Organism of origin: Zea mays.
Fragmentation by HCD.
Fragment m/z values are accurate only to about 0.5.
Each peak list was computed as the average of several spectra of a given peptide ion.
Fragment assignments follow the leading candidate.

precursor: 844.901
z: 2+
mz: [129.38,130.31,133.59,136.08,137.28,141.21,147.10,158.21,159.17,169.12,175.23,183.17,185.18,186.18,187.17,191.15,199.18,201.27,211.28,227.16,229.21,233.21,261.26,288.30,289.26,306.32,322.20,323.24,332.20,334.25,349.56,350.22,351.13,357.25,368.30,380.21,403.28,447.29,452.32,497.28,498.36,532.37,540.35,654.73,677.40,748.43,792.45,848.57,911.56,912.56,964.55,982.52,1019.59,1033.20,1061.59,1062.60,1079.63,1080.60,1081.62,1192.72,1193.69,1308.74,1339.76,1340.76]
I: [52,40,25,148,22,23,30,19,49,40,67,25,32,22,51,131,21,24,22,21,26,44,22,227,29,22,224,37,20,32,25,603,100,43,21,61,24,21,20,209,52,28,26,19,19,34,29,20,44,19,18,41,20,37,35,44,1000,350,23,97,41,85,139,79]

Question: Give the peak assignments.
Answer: [(175.23, "y_1 +R"), (288.30, "y_2 +L"), (403.28, "y_3 +D"), (532.37, "y_4 +E"), (748.43, "y_6 +SE"), (911.56, "y_7 +Y"), (982.52, "y_8 +A"), (1079.63, "y_9 +P"), (540.35, "y_9++"), (1192.72, "y_10 +I"), (1339.76, "y_11 +F"), (350.22, "b_2 +YW"), (497.28, "b_3 +F"), (158.21, "y_1-NH3"), (964.55, "y_8-H2O"), (1061.59, "y_9-H2O"), (1062.60, "y_9-NH3"), (332.20, "b_2-H2O"), (322.20, "a_2"), (159.17, "immonium W"), (351.13, "b_2 iso1"), (498.36, "b_3 iso1"), (912.56, "y_7 iso1"), (1080.60, "y_9 iso1"), (1193.69, "y_10 iso1"), (1340.76, "y_11 iso1")]

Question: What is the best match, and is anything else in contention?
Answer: YWFIPAYSEEDLR [99%]

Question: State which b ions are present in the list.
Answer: b2 and b3.

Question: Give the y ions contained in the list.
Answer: y1, y2, y3, y4, y6, y7, y8, y9, y10 and y11.

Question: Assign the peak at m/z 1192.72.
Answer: At m/z 1192.72: y_10, corresponding to the last 10 residues (IPAYSEEDLR), charge 1+.